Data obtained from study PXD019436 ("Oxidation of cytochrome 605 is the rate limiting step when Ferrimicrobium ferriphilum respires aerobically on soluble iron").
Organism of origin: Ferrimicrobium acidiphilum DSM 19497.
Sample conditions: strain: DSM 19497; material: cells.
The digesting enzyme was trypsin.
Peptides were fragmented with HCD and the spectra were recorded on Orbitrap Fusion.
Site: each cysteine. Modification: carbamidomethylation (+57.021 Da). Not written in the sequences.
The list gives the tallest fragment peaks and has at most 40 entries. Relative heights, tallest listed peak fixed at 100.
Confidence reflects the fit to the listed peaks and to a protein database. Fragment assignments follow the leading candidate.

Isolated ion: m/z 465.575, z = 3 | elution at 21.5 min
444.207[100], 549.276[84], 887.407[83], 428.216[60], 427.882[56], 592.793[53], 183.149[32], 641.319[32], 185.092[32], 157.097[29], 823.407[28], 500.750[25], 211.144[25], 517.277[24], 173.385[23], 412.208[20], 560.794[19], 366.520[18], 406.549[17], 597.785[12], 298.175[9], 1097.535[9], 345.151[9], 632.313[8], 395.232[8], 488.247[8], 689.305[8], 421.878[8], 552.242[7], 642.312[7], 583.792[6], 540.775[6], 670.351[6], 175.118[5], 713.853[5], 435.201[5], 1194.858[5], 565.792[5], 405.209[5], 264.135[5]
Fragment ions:
175.118: y_1
405.209: y_3
552.242: y_4
689.305: y_5
345.151: y_5++
887.407: y_7
444.207: y_7++
500.750: y_8++
1097.535: y_9
549.276: y_9++
366.520: y_9+++
592.793: y_10++
641.319: y_11++
427.882: y_11+++
211.144: b_2
298.175: b_3
395.232: b_4
488.247: y_4-CH4SO
823.407: y_7-CH4SO
412.208: y_7-CH4SO++
435.201: y_7-H2O++
517.277: y_9-CH4SO++
560.794: y_10-CH4SO++
583.792: y_10-H2O++
632.313: y_11-H2O++
183.149: a_2
157.097: int(PS-CO)
185.092: int(PS)
428.216: y_11+++ isotope
Possible peptides:
- IPSPLPTHM(+15.99)TER - almost certain, 99%
Molecular formula: C60H99N17O19S
Theoretical neutral mass: 1393.7024 Da
Protein match: Serine/threonine phosphatase stp (stp2, A0A0D8FTE3)
Protein positions: 266-277
Taxon: Ferrimicrobium acidiphilum
Order taken from the database: P6-T7, T10-E11